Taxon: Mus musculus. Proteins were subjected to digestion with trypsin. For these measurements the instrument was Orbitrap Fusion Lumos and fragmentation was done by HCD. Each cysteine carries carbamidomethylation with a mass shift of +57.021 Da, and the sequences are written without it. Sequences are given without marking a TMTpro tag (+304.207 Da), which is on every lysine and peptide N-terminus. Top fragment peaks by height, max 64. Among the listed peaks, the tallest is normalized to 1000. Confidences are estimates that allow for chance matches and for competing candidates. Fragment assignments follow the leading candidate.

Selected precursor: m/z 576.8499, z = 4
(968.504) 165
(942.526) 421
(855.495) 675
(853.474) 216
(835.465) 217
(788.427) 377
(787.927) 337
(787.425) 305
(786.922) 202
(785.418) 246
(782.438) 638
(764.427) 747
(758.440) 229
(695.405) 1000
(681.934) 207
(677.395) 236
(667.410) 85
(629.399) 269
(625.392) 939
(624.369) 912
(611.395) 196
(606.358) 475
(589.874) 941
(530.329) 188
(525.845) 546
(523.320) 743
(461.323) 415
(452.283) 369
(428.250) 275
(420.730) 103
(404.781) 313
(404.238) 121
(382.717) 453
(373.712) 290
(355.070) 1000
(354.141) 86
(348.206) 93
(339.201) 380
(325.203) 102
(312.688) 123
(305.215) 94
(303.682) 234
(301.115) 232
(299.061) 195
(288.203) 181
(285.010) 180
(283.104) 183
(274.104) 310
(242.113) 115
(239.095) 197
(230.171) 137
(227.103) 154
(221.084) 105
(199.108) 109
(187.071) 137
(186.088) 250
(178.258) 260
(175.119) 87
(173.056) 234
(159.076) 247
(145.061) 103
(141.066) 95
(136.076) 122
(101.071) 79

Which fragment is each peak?
175.119	y1 +R
288.203	y2 +L
530.329	y4 +LE
629.399	y5 +V
758.440	y6 +E
855.495	y7 +P
428.250	y7^2
942.526	y8 +S
404.781	b2^2 +AK
461.323	b3^2 +L
525.845	b4^2 +E
589.874	b5^2 +Q
625.392	b6^2 +A
681.934	b7^2 +L
101.071	imm. Q
305.215	tag ion

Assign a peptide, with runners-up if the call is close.
AKLEQALSPEVLELR
How sure: 99%

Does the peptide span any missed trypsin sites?
1, after K2.

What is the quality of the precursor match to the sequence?
The theoretical value, m/z 576.8500, yields a relative error of -0.2 ppm.

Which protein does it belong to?
BolA-like protein 1 (Bola1, Q9D8S9), residues 38 to 52.

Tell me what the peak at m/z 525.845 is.
m/z 525.845 is assigned as b4^2, that is, the first 4 residues (AKLE), charge 2+.